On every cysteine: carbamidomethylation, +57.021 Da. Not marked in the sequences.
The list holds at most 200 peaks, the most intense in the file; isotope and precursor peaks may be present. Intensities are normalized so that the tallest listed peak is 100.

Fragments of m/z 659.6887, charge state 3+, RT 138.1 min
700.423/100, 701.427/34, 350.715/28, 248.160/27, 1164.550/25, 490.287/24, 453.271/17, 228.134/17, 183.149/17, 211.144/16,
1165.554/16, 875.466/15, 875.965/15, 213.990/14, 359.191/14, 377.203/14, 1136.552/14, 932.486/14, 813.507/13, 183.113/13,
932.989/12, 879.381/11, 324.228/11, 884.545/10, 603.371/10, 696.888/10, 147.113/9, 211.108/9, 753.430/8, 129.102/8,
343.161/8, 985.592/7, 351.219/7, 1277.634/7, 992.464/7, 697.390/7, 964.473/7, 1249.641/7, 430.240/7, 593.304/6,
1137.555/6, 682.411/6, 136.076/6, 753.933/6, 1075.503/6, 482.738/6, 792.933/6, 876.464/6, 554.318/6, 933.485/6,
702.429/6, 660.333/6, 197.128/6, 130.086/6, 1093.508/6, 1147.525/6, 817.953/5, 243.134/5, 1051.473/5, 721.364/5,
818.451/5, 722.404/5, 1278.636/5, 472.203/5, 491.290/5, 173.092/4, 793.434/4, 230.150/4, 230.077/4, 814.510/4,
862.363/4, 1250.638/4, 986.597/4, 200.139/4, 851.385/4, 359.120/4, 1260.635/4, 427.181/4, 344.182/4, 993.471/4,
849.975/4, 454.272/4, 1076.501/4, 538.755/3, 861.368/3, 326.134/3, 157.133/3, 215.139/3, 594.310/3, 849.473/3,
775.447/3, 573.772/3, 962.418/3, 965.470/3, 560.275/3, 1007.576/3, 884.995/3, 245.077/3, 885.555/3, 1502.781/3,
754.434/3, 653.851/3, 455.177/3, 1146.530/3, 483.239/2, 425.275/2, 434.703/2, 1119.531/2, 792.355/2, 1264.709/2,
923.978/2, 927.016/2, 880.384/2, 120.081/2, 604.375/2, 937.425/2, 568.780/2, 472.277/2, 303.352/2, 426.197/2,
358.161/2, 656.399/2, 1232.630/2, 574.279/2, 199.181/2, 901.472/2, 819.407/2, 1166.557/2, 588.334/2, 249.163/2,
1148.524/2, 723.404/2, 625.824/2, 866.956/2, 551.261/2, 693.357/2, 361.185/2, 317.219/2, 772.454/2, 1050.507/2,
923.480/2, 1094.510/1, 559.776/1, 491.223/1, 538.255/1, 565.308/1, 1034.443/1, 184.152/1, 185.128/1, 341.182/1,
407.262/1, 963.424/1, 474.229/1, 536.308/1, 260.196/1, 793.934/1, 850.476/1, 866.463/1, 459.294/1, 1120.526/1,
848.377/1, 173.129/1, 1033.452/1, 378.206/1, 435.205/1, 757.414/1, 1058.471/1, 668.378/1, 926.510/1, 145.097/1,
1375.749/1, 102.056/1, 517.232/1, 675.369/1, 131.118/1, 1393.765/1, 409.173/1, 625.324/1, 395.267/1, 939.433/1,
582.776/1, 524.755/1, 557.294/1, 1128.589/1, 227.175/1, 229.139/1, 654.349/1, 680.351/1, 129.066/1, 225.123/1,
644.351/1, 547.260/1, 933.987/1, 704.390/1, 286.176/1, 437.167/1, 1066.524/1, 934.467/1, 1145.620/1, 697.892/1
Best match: no peptide assigned

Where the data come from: In terms of species, the sample is from Nautilia sp. PV-1. The sample: strain: PV-1; material: cells; genome: NZ_CP026530. The sample was digested using trypsin. Recorded on Q Exactive HF.